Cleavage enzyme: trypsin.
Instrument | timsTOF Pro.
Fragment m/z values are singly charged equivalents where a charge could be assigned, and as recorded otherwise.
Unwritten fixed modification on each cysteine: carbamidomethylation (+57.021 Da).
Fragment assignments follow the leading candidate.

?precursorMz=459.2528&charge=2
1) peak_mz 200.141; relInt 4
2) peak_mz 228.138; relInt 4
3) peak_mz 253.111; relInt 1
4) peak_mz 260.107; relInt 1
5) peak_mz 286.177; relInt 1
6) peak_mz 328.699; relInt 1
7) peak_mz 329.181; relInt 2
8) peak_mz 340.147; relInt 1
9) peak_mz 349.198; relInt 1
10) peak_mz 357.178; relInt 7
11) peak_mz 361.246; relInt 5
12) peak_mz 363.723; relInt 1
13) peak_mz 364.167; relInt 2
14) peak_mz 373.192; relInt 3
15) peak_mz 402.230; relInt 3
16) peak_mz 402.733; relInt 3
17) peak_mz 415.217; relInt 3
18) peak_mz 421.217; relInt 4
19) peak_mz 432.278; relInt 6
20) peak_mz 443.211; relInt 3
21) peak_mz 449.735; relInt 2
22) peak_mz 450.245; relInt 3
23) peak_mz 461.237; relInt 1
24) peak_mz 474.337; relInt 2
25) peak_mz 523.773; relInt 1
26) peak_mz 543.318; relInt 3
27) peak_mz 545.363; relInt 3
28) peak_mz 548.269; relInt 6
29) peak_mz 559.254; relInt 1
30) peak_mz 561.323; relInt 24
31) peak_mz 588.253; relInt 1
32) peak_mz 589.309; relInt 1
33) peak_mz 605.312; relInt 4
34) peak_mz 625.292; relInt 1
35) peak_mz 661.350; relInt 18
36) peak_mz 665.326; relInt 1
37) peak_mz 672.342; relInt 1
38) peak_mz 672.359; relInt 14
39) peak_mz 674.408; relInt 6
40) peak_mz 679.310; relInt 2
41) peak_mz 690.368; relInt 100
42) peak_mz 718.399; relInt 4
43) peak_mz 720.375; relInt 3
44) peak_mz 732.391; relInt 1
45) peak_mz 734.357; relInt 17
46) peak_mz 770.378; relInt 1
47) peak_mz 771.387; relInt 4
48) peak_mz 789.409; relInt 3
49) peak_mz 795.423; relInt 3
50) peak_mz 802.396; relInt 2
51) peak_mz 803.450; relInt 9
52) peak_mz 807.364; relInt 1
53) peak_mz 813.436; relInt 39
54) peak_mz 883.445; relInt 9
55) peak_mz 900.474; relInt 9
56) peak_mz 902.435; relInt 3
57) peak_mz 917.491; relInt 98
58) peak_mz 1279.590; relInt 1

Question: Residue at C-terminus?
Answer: K = lysine.

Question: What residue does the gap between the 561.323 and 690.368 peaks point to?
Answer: The gap equals 129.045 and corresponds to glutamate (E), which has a residue mass of 129.043.

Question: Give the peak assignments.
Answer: 361.246 y2, 432.278 y3, 561.323 y4, 690.368 y5, 803.450 y6, 402.230 y6^2+, 228.138 b2, 357.178 b3, 771.387 b6, 543.318 y4-H2O, 672.359 y5-H2O, 340.147 b3-NH3, 200.141 a2, 329.181 a3, 450.245 precursor-H2O^2+, 917.491 precursor, 286.177 int. AK[+86.0368], 415.217 int. EAK[+86.0368], 443.211 int. LEEA

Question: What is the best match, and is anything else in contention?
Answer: NLEEAK[+86.0368]K
Confidence: 85%

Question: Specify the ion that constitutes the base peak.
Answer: The peak at m/z 690.368 is assigned to y5, which represents the last 5 residues (EEAKK), charge 1+.